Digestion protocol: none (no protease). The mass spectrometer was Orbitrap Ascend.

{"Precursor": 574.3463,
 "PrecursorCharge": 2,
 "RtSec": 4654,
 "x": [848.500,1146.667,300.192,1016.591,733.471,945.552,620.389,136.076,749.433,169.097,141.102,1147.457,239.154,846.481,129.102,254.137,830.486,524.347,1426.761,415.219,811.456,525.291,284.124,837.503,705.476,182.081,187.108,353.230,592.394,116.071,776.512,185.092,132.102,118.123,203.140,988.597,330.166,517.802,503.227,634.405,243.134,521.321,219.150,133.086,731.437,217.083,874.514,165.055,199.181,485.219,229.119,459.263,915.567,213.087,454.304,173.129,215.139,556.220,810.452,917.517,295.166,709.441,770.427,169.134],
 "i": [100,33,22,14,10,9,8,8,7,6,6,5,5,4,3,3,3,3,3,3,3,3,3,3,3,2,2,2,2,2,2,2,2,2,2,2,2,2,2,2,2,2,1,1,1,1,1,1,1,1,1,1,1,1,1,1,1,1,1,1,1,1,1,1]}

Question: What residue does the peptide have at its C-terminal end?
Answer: Leucine or isoleucine, i.e. L/I.

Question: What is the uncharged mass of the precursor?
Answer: It comes to 1146.678 Da, via (m/z − 1.00728) × 2.

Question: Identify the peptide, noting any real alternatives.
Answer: VPRPAVLDPAL - 99%

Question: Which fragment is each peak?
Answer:
- y1, 132.10
- int PA-28, 141.10
- int PA, 169.10
- a2, 169.13
- int DP-28, 185.09
- y2, 203.14
- int DP, 213.09
- int LD, 229.12
- int DPA, 284.12
- y3, 300.19
- b3, 353.23
- y4, 415.22
- b5, 521.32
- a6, 592.39
- b6, 620.39
- int PRPAVL, 634.41
- a7, 705.48
- b7, 733.47
- b8-18, 830.49
- b8, 848.50
- b9, 945.55
- a10, 988.60
- b10, 1016.59

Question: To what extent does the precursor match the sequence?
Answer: That is an error of +1.7 ppm, since the calculated m/z is 574.3453.

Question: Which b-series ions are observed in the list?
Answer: b3, b5, b6, b7, b8, b9 and b10.

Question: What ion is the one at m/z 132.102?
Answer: At m/z 132.102: y1, corresponding to the last residue (L), charge 1+.